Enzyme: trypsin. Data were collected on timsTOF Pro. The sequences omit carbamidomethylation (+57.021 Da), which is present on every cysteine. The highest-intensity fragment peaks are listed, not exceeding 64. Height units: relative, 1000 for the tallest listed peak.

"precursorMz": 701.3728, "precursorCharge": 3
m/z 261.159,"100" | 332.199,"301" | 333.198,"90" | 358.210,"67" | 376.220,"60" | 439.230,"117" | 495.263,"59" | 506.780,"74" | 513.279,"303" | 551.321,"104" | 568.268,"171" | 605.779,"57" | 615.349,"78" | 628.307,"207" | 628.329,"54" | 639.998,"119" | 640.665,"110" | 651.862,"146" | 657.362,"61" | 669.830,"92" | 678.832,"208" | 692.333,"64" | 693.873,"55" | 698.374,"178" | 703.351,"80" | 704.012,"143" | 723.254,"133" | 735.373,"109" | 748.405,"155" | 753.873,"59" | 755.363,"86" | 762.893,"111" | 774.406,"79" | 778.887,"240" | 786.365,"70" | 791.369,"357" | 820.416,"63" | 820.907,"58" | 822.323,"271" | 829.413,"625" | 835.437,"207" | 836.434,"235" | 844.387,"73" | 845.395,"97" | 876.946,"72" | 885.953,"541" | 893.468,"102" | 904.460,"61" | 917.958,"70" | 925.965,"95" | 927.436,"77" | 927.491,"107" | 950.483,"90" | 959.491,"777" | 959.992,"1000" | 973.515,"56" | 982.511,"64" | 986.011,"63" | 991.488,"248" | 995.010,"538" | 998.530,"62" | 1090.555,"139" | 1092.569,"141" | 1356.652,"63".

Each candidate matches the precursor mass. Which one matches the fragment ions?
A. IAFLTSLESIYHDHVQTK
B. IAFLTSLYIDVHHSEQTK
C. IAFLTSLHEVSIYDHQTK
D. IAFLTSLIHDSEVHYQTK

Answer: C, IAFLTSLHEVSIYDHQTK.

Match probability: 99%
What each peak is: y3 +QTK (376.220), y4 +H (513.279), y5 +D (628.307), y6 +Y (791.369), y7 +I (904.460), y8 +S (991.488), y9 +V (1090.555), y11 +HE (1356.652), y11++ (678.832), y12++ +L (735.373), y13++ +S (778.887), y14++ +T (829.413), y15++ +L (885.953), y16++ +F (959.491), y16+++ (639.998), y17++ +A (995.010), b3 +IAF (332.199), b9++ (506.780), y3-H2O (358.210), y4-H2O (495.263), y11-H2O++ (669.830), y14-H2O++ (820.416), y14-NH3++ (820.907), y15-H2O++ (876.946), y16-H2O++ (950.483), y17-H2O++ (986.011), b6-H2O (615.349), int. FL (261.159), int. TSLH (439.230), y16++ isotope (959.992)